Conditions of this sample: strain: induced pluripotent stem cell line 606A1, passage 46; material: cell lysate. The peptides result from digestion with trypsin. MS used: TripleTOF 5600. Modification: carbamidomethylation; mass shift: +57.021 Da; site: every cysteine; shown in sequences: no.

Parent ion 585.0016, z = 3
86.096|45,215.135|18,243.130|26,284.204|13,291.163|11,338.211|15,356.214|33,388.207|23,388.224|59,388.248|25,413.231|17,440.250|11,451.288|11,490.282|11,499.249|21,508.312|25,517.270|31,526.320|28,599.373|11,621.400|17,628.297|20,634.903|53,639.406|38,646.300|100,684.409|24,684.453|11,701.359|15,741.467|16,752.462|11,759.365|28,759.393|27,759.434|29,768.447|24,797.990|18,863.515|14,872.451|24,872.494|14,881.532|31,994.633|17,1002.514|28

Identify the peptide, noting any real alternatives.
ELLLGLLELIEEPSGK, very high

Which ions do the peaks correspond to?
86.10 is imm L/I, 215.14 is a2, 243.13 is b2, 291.16 is y3, 338.21 is b3-H2O, 356.21 is b3, 388.22 is y4, 451.29 is b4-H2O, 499.25 is y5-H2O, 508.31 is b5-H2O, 517.27 is y5, 526.32 is b5, 621.40 is b6-H2O, 628.30 is y6-H2O, 639.41 is b6, 646.30 is y6, 759.39 is y7, 863.52 is b8-H2O, 881.53 is b8, 994.63 is b9

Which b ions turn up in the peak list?
b2, b3, b5, b6, b8 and b9.

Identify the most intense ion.
m/z 646.300, ion y6, the last 6 residues (EEPSGK), charge 1+.